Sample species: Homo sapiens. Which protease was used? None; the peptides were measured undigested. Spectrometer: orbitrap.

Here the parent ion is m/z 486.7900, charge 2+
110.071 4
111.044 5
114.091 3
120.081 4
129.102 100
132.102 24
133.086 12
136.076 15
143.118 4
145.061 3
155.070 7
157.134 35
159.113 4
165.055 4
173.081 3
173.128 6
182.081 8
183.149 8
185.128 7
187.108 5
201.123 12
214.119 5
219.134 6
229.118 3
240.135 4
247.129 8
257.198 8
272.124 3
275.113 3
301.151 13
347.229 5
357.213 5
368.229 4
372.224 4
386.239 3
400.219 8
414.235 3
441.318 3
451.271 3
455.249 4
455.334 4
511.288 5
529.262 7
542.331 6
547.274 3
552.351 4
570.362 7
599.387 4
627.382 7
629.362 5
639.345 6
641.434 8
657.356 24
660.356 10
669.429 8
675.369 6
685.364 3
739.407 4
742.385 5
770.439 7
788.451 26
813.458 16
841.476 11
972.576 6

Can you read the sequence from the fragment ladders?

The neutral mass is 971.565 Da for the 2+ precursor at m/z 486.7900.

y ladder (C-terminus first), start = water + proton (19.018):
y1 132.102: +113.084 = L/I
y2 247.129: +115.027 = D
y? 660.356: +413.227 = an unassigned stretch
y? 788.451: +128.095 = K
Beyond the last y ion, up to the whole peptide (MH+): 184.12 = a gap that fits A + L/I (order open)

From a start of one proton (1.007), the b ions read from the N-terminal end:
b2 185.128: +184.121 = a gap that fits A + L/I (order open)
b4 441.318: +256.190 = a gap consistent with K + K
b5 570.362: +129.044 = E
b6 669.429: +99.067 = V
b8 841.476: +172.047 = a gap that fits D + G (order open)
MH+ minus water minus the last b ion: 113.09 = L/I

From b 441.318, y 660.356 and the neutral mass: 128.09 = K
From b 669.429, y 247.129 and the neutral mass: 57.02 = G

What the steps support is <184.121>KKEVGDL; they leave the rest open. Leu and Ile weigh the same, so both are written L.

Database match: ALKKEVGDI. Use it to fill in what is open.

184.121 Da is AL, whose residues add up to 184.121.
Peptide mass: 971.565 Da (calculated).

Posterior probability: 99%
Peak labels: {"y1-H2O": 114.091, "y1": 132.102, "a2": 157.134, "b2": 185.128, "y2-H2O": 229.118, "y2": 247.129, "int. VGD": 272.124, "int. KEV": 357.213, "int. KKE-H2O": 368.229, "int. KKE": 386.239, "int. KEVG": 414.235, "b4": 441.318, "y8++": 451.271, "b5-H2O": 552.351, "b5": 570.362, "a6": 641.434, "y6": 660.356, "b6": 669.429, "y7-H2O": 770.439, "y7": 788.451, "b8": 841.476, "p": 972.576}